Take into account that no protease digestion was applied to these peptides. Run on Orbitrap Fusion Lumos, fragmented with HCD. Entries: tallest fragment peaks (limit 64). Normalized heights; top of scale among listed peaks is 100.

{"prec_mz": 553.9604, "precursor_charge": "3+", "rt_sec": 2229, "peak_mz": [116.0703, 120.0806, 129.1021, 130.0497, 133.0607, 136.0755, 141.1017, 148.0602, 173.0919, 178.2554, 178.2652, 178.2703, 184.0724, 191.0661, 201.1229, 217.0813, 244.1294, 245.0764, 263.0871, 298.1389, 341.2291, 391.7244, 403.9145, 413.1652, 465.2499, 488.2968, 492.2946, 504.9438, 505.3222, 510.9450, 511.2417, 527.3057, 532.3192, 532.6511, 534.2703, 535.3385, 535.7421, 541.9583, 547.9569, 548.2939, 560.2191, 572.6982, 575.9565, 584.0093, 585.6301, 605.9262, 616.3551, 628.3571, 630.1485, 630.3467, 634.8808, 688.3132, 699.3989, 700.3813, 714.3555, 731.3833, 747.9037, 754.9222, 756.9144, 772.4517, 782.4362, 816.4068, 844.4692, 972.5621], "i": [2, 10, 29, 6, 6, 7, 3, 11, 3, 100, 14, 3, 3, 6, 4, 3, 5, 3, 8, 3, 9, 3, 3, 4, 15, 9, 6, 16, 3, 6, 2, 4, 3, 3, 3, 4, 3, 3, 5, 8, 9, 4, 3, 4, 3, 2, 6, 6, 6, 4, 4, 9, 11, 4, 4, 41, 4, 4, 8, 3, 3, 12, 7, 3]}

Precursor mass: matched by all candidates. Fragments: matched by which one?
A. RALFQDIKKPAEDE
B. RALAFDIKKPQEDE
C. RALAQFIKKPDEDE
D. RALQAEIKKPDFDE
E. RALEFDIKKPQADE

Answer A: RALFQDIKKPAEDE. Count the b and y ions that match: 15 for A, 6 for B, 6 for C, 6 for D and 5 for E.

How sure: very strong, 99%
Peak annotations: immonium F (120.0806), y1-H2O (130.0497), y1 (148.0602), y2-H2O (245.0764), y2 (263.0871), int. PAE (298.1389), b3 (341.2291), int. PAED (413.1652), y8 2+ (465.2499), b4 (488.2968), precursor-H2O 3+ (547.9569), precursor-H2O 3+ isotope (548.2939), y5 (560.2191), b5 (616.3551), b11 2+ (634.8808), y6 (688.3132), b12 2+ (699.3989), b6-NH3 (714.3555), b6 (731.3833), b13-H2O 2+ (747.9037), b13 2+ (756.9144), y7 (816.4068), b7 (844.4692), b8 (972.5621)